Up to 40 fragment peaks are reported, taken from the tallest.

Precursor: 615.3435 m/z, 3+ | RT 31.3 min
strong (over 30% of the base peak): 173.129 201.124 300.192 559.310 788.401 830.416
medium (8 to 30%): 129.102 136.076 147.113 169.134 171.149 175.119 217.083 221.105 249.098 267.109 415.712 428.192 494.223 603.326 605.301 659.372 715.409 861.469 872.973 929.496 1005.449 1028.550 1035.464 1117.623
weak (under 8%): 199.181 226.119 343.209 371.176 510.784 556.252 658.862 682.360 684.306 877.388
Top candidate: VSEVLNARPPHVIGAER (90%)
PTMs: none
Intensity explained: 8%
Backbone bonds with an ion: 4 of 16
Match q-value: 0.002
Neutral mass: 1843.009 Da
Order not fixed by the main ion series: S2-V4, N6-E16
Interpreted peaks: y13 2+ at 715.409; y1 at 175.119; y16 2+ at 872.973; y8-NH3 at 861.469; y12 2+ at 658.862

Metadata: Proteins were digested with trypsin. Ion dissociation was performed by HCD.